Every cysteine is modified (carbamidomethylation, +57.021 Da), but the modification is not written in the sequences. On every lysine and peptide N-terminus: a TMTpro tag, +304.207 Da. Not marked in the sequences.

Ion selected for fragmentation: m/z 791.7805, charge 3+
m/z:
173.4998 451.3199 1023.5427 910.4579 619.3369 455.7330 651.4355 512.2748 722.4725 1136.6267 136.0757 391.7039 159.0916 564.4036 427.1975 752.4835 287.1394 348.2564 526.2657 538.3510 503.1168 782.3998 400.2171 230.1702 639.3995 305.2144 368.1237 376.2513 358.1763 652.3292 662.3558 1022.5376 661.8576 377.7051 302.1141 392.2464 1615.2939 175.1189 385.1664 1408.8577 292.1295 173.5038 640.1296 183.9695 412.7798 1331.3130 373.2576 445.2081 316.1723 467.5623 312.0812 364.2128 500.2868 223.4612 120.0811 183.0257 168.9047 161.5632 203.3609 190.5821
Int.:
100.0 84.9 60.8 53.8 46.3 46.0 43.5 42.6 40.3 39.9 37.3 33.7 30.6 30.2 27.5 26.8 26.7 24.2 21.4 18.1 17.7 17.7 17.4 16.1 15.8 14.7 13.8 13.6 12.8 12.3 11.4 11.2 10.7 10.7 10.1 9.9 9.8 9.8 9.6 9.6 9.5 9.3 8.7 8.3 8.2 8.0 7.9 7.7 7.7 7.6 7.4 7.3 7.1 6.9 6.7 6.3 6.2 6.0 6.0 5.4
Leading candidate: AENYQLLWDTIASLK (prob. 0.99)
Mods: only the fixed ones; Elemental formula: C97[13C]14H175N21[15N]4O31; Calculated mass: 2372.3237 Da; Error: -1.7 ppm; Protein match: Discs, large homolog 2 (Drosophila), isoform CRA_a (Dlg2, A6I655); Position in protein: 15-29; Species: Rattus norvegicus; Order not fixed by the main ion series: E2-N3, W8-I11
Fragment annotation:
Imm-Y: 136.0757
Imm-W: 159.0916
internal YQ: 292.1295
internal WD: 302.1141
whole tag: 305.2144
a1: 348.2564
b1: 376.2513
y1: 451.3199
y2: 564.4036
b3: 619.3369
y3: 651.4355
y4: 722.4725
b4: 782.3998
b5: 910.4579
b6: 1023.5427
b7: 1136.6267

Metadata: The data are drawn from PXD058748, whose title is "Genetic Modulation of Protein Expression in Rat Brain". Taxon: Rattus norvegicus. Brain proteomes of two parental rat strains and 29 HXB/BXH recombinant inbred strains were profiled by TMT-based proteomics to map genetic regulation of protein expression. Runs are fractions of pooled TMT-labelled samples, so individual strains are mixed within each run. Experimental condition: material: whole brain. The protease used was trypsin. Measured on Orbitrap Fusion (HCD).